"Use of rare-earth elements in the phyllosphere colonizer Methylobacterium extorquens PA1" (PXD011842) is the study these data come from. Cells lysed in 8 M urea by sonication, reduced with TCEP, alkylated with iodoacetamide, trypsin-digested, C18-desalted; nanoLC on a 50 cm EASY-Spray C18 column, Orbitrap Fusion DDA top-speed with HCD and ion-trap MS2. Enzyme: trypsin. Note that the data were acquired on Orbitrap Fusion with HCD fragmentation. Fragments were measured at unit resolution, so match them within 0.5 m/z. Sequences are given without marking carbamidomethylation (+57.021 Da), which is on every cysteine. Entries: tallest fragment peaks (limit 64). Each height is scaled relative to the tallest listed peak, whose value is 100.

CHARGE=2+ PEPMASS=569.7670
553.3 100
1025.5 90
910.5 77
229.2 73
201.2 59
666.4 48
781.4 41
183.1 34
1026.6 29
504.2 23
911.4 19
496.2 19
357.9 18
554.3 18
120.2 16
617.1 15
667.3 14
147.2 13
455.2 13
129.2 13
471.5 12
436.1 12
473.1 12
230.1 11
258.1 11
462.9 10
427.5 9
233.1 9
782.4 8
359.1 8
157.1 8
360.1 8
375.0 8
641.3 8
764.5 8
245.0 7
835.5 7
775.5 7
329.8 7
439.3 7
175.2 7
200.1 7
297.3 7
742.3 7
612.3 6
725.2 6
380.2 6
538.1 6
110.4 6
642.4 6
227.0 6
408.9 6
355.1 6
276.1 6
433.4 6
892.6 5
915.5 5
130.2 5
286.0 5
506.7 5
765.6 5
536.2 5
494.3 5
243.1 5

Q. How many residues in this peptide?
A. It has 10 residues.

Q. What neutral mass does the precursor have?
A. 1137.519 Da, found by subtracting 1.00728 from the m/z and multiplying the difference by 2.

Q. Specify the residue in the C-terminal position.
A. It is lysine (K).

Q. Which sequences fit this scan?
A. IDEDLGGYEK
Assignment confidence: very high, 99%

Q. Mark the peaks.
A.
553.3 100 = y5
1025.5 90 = y9
910.5 77 = y8
229.2 73 = b2
201.2 59 = a2
666.4 48 = y6
781.4 41 = y7
183.1 34 = unknown
1026.6 29 = y9 13C
504.2 23 = y9-H2O(2+)
911.4 19 = y8 13C
496.2 19 = y4
357.9 18 = unknown
554.3 18 = y5 13C
120.2 16 = unknown
617.1 15 = unknown
667.3 14 = y6 13C
147.2 13 = y1
455.2 13 = b4-H2O
129.2 13 = unknown
471.5 12 = unknown
436.1 12 = unknown
473.1 12 = b4
230.1 11 = unknown
258.1 11 = y2-H2O
462.9 10 = unknown
427.5 9 = unknown
233.1 9 = unknown
782.4 8 = y7 13C
359.1 8 = unknown
157.1 8 = unknown
360.1 8 = unknown
375.0 8 = unknown
641.3 8 = unknown
764.5 8 = y7-NH3
245.0 7 = unknown
835.5 7 = a8
775.5 7 = unknown
329.8 7 = unknown
439.3 7 = y3
175.2 7 = unknown
200.1 7 = unknown
297.3 7 = unknown
742.3 7 = unknown
612.3 6 = unknown
725.2 6 = unknown
380.2 6 = unknown
538.1 6 = unknown
110.4 6 = unknown
642.4 6 = unknown
227.0 6 = unknown
408.9 6 = unknown
355.1 6 = unknown
276.1 6 = y2
433.4 6 = unknown
892.6 5 = y8-H2O
915.5 5 = unknown
130.2 5 = unknown
286.0 5 = unknown
506.7 5 = unknown
765.6 5 = unknown
536.2 5 = unknown
494.3 5 = unknown
243.1 5 = unknown

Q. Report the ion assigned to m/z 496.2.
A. m/z 496.2: y4, the last 4 residues (GYEK), charge 1+.

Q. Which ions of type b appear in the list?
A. b2 and b4.